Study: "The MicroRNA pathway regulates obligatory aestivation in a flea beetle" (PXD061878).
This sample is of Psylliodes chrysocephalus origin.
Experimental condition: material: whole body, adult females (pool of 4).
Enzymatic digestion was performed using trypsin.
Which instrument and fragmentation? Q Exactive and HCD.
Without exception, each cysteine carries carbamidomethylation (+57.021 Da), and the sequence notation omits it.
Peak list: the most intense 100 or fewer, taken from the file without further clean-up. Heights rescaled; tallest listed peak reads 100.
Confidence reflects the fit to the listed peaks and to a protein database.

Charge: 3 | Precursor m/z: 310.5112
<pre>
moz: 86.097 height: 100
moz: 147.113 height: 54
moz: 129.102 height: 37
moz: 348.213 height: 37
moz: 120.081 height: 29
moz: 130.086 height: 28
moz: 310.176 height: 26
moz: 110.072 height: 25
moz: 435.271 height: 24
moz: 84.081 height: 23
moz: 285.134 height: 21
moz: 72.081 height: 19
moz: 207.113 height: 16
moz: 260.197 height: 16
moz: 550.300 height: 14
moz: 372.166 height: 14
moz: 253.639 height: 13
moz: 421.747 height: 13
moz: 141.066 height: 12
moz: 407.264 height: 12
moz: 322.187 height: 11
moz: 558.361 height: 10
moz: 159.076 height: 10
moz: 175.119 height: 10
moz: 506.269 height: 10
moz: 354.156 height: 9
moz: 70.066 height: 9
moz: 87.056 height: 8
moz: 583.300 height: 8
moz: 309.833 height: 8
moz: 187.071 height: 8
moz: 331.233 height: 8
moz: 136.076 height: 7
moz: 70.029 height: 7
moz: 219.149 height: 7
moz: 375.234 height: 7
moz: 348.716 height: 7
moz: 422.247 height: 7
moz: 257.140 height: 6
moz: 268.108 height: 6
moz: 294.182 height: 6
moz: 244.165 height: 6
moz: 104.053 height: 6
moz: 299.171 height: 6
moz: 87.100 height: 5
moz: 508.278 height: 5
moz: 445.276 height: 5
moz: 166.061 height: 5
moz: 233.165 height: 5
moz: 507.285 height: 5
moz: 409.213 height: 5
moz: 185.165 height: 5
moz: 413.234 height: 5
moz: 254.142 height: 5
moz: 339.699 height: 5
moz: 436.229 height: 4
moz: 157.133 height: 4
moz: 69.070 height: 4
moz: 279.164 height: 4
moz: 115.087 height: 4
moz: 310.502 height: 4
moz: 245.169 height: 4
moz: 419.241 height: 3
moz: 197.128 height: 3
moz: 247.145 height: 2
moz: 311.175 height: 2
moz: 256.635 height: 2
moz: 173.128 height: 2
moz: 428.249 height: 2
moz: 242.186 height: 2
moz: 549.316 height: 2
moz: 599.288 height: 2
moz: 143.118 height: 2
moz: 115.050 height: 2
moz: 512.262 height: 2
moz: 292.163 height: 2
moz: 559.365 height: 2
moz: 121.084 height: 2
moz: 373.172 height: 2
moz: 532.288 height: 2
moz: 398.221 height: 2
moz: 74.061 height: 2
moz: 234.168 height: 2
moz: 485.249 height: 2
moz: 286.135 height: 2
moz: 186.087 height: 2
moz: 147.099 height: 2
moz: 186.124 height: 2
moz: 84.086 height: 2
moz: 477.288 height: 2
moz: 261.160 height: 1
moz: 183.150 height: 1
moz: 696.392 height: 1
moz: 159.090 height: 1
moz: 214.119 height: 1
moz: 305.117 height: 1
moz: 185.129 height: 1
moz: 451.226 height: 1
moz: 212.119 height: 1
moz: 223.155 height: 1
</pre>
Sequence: SFHINAIK
Assignment confidence: almost certain
Formula: C43H68N12O11
Precursor error: -1.4 ppm
Share of listed intensity explained: 60%
Cleavages seen: 7 of 7
Protein match: Lysosomal Pro-X carboxypeptidase (PSYICH_LOCUS4992, A0A9P0CNG3)
Location: 464-471
Organism: Psylliodes chrysocephalus
Measured neutral mass: 928.512 Da
Order not shown by the fragments: none
Peak annotations:
y1^2: 74.061
immonium K-17: 84.081
immonium L/I: 86.097
immonium N: 87.056
immonium L/I M+1: 87.100
immonium H: 110.072
immonium F: 120.081
immonium F M+1: 121.084
y1-18: 129.102
y1-17: 130.086
y1: 147.113
internal AI-28: 157.133
internal AI: 185.129
internal NA: 186.087
a2: 207.113
y2-18: 242.186
internal FH-28: 257.140
y2: 260.197
internal FH: 285.134
internal FH M+1: 286.135
internal INA: 299.171
y3: 331.233
y6-17^2: 339.699
y6^2: 348.213
y6^2 M+1: 348.716
b3-18: 354.156
b3: 372.166
b3 M+1: 373.172
internal FHI: 398.221
y7-17^2: 413.234
y7^2: 421.747
y7^2 M+1: 422.247
y4-17: 428.249
internal HINA: 436.229
y4: 445.276
b4: 485.249
internal FHIN: 512.262
y5: 558.361
y5 M+1: 559.365
b5: 599.288